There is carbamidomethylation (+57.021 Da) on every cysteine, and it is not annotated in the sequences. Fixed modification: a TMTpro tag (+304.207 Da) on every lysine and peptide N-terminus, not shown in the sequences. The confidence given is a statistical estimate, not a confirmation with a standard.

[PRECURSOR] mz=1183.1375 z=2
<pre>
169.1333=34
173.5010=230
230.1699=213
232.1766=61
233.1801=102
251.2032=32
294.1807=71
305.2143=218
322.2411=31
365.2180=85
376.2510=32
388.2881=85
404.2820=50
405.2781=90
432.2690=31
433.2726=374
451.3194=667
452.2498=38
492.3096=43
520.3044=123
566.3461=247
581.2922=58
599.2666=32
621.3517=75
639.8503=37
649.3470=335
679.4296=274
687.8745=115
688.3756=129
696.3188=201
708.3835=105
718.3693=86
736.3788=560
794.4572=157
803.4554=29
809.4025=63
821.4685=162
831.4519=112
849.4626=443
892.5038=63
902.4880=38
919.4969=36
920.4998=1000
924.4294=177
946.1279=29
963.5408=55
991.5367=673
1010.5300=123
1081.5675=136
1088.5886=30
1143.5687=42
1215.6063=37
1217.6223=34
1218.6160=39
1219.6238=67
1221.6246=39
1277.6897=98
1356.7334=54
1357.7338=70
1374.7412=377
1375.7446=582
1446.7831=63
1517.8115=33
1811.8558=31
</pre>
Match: QSESIAAPPVASEDIDK, 0.99
Mods: only the fixed ones
Chemical formula: C90[13C]14H171N21[15N]4O36
Theoretical neutral mass: 2364.2670 Da
Intensity explained: 81%
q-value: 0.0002
From protein: Dmx-like 2 (Dmxl2, F1M3W5)
Precursor neutral mass: 2364.260 Da
Order not fixed by the main ion series: P9-V10, S12-E13
Fragment assignments: 920.4998 b_6; 991.5367 b_7; 451.3194 y_1; 1375.7446 y_10 13C; 736.3788 b_4; 849.4626 b_5; 1374.7412 y_10; 433.2726 b_1; 649.3470 b_3; 679.4296 y_3; 566.3461 y_2; 305.2143 whole tag; 821.4685 a_5; 794.4572 y_4; 1081.5675 y_7; 688.3756 y_10^2+ 13C; 1010.5300 y_6; 520.3044 b_2; 687.8745 y_10^2+; 831.4519 b_5-H2O; 708.3835 a_4; 1277.6897 y_9; 405.2781 a_1; 718.3693 b_4-H2O; 365.2180 internal APPV; 621.3517 a_3; 294.1807 internal PPV; 1357.7338 y_10-H2O 13C; 892.5038 a_6; 581.2922 internal PPVASE; 963.5408 a_7; 1356.7334 y_10-H2O; 492.3096 a_2; 452.2498 internal PPVAS; 902.4880 b_6-H2O; 599.2666 internal PVASED; 1088.5886 b_8

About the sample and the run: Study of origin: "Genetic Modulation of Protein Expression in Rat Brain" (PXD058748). This one is from Rattus norvegicus. Enzyme used for proteolysis: trypsin. Acquisition details: instrument Orbitrap Fusion, fragmentation HCD.